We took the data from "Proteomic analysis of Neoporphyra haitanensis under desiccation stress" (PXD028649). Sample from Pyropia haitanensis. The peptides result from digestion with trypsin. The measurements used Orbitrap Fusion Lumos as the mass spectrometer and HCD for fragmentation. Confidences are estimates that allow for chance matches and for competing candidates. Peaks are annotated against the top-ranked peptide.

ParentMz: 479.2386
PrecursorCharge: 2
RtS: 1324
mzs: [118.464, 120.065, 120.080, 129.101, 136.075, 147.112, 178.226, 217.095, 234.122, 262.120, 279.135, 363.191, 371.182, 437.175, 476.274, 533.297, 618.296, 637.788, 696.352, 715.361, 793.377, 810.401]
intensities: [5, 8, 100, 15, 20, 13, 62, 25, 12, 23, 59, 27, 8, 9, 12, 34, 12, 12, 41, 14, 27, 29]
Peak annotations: 147.112 y1+; 363.191 y3+; 476.274 y4+; 533.297 y5+; 696.352 y6+; 810.401 y7+; 262.120 b2+; 129.101 y1-H2O+; 793.377 y7-NH3+; 234.122 a2+; 120.080 immonium F; 136.075 immonium Y
Matches:
1. FNYGLSEK, 0.99
Elemental formula: C44H64N10O14
Precursor error: +2.4 ppm
Bonds covered: 6 of 7
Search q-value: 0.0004
Precursor neutral mass: 956.463 Da
Residues whose order the peaks leave open: S6-E7